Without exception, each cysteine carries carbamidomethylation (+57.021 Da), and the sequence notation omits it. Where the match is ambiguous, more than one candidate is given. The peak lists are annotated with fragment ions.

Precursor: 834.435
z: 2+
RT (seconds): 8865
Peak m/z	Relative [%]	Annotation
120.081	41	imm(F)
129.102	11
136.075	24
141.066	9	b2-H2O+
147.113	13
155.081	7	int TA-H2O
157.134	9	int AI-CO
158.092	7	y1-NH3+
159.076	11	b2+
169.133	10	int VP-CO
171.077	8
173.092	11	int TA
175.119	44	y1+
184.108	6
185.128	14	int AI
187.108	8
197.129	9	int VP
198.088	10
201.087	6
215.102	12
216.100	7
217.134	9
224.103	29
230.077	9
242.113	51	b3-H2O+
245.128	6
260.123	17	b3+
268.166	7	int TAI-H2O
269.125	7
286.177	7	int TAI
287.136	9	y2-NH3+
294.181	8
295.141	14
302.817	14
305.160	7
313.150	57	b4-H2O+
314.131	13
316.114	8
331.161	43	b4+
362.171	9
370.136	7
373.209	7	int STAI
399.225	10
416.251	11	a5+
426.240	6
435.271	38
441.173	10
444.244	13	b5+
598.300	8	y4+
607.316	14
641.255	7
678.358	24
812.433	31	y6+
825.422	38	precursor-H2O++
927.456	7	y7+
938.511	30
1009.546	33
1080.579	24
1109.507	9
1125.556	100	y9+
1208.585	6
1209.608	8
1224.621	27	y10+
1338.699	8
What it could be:
* ASTAIVPTDITFFER - 99%
Theoretical neutral mass: 1666.8566 Da | Share of listed intensity explained: 56% | Cleavages seen: 9 of 14 | Observed mass: 1666.855 Da | Residues whose order the peaks leave open: A1-S2, P7-T8, I10-T11, F12-E14
Apparently also in the isolation window: AGTGGDEAALFAGDLFR (2+), giving y3+ 435.271, y5+ 607.316, y6+ 678.358, y8+ 938.511, y9+ 1009.546, y10+ 1080.579

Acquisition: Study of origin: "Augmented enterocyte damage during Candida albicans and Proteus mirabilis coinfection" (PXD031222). The study covers Candida albicans and Proteus mirabilis HI4320. Experimental condition: strain: HI4320; medium: KBM cell culture medium; treatment: none (unconditioned medium); time: 5 h. Digest: trypsin. Acquisition instrument: Q Exactive HF.